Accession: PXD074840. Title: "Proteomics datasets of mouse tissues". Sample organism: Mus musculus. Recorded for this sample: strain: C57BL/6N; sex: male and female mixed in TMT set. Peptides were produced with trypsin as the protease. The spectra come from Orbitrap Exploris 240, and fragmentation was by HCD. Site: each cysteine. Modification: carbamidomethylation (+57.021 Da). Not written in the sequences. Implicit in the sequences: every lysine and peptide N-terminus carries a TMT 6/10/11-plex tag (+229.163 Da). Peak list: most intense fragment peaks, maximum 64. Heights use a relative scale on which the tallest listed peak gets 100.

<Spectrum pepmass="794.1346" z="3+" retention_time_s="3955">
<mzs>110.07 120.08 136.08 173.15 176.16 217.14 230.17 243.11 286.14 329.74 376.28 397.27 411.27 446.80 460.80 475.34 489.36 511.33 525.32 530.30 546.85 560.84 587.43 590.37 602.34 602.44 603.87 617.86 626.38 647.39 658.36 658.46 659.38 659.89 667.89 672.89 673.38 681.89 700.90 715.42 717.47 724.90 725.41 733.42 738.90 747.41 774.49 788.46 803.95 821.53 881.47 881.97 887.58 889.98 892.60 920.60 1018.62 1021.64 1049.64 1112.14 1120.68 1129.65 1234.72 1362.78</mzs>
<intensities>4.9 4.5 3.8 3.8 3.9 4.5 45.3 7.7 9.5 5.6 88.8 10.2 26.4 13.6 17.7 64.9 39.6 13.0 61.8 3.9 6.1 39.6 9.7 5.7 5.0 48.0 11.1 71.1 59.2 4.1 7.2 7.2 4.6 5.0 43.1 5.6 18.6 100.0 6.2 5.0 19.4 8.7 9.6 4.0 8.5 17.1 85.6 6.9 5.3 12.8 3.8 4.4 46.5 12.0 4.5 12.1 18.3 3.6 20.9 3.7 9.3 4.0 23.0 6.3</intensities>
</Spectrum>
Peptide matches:
1) KAYVEANQMLGDLIK (prob. 0.99)
PTMs: only the fixed ones
Chemical formula: C99[13C]12H185N22[15N]3O29S
Mass error: +0.6 ppm
Share of listed intensity explained: 75%
Cleavages seen: 14 of 14
Residues the ladder does not order: none
Ion assignments: 136.08 immonium Y, 230.17 whole tag, 243.11 internal-NQ, 286.14 internal-LGD, 329.74 b2++, 376.28 y1+, 411.27 b3++, 460.80 b4++, 489.36 y2+, 525.32 b5++, 560.84 b6++, 587.43 b1+, 602.44 y3+, 617.86 b7++, 658.46 b2+, 672.89 b8-H2O++, 673.38 b8-NH3++, 681.89 b8++, 717.47 y4+, 738.90 b9-NH3++, 747.41 b9++, 774.49 y5+, 788.46 prec-NH3+++, 803.95 b10++, 821.53 b3+, 881.47 b12-NH3++, 881.97 b12-NH3++ iso1, 887.58 y6+, 889.98 b12++, 892.60 a4+, 920.60 b4+, 1018.62 y7+, 1021.64 a5+, 1049.64 b5+, 1120.68 b6+, 1129.65 y8-NH3+, 1234.72 b7+, 1362.78 b8+